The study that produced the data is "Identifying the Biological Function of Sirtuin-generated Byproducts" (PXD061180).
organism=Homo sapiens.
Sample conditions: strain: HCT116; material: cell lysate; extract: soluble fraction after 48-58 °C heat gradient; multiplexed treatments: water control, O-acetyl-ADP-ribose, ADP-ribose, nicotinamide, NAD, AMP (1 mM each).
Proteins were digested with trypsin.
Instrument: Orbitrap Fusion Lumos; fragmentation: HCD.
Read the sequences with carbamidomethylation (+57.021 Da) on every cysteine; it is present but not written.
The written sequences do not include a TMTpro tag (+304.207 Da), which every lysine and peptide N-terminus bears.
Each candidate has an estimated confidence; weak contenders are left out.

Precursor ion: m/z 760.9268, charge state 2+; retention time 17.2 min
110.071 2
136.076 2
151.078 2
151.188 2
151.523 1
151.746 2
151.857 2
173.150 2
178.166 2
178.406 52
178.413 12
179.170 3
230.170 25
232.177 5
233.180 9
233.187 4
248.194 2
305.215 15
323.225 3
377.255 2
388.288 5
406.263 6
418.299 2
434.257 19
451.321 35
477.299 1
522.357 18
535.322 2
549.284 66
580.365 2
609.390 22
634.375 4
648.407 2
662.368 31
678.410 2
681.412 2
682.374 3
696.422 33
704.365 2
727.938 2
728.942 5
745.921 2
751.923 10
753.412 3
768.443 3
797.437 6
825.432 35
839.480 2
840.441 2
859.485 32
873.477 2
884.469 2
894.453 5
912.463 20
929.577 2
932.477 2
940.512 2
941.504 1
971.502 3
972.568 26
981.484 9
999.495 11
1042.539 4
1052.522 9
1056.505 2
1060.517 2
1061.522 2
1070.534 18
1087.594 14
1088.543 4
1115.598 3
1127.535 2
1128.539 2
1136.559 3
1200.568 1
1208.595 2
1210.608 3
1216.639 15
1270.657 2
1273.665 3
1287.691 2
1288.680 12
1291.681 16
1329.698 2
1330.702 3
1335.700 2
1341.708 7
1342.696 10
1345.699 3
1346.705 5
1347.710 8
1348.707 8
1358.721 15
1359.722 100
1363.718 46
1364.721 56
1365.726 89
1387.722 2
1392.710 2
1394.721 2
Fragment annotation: 451.321: y1 | 522.357: y2 | 609.390: y3 | 696.422: y4 | 859.485: y5 | 972.568: y6 | 1087.594: y7 | 434.257: b1 | 549.284: b2 | 662.368: b3 | 825.432: b4 | 912.463: b5 | 999.495: b6 | 1070.534: b7 | 678.410: y4-H2O | 894.453: b5-H2O | 981.484: b6-H2O | 1052.522: b7-H2O | 406.263: a1 | 634.375: a3 | 797.437: a4 | 884.469: a5 | 971.502: a6 | 1042.539: a7 | 751.923: prec-H2O++ | 136.076: imm Y | 305.215: whole tag
Top hit: EDIYSSAK
Confidence: 99%
Molecular formula: C55[13C]14H111N11[15N]4O22
Error: +0.7 ppm
Explained intensity: 43%
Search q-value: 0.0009
Protein: Estradiol 17-beta-dehydrogenase 11 (HSD17B11, Q8NBQ5)
Organism: Homo sapiens
Stretches of unproven order: none